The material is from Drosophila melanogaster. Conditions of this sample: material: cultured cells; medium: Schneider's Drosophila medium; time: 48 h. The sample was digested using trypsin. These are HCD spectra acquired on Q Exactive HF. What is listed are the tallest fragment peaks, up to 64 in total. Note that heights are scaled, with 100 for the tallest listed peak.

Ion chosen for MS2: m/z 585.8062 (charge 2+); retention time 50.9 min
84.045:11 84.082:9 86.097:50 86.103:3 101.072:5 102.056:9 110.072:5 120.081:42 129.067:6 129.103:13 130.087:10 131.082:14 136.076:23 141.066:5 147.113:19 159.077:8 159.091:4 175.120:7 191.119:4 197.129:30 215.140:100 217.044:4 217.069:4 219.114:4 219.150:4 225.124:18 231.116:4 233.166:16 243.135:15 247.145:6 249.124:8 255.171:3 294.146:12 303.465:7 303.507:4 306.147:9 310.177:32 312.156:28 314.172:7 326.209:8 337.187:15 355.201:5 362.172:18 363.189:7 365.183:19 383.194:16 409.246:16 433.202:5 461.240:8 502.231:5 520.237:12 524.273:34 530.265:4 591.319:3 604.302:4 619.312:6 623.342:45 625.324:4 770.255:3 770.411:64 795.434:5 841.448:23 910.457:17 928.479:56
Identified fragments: y1 +K (147.113); y2 +Y (310.177); y3 +V (409.246); y4 +D (524.273); y5 +V (623.342); y6 +F (770.411); y7 +A (841.448); y8 +S (928.479); b2 +EL (243.135); y1-H2O (129.103); y1-NH3 (130.087); b2-H2O (225.124); b3-H2O (312.156); b4-H2O (383.194); b5-H2O (530.265); a1 (102.056); a2 (215.140); int SA-CO (131.082); int SA-H2O (141.066); int SA (159.077); int AF-CO (191.119); int AF (219.114); int FV-CO (219.150); int FV (247.145); int SAF (306.147); int VDV (314.172); int FVD (362.172); int FVDV (461.240); E-H2O immonium (84.045); K-NH3 immonium (84.082); L/I immonium (86.097); F immonium (120.081); Y immonium (136.076)
Proposed sequence: ELSAFVDVYK
Certainty: 0.99
Elemental formula: C55H83N11O17 | Mass error: +0.9 ppm | Protein's organism: Drosophila melanogaster | Measured neutral mass: 1169.598 Da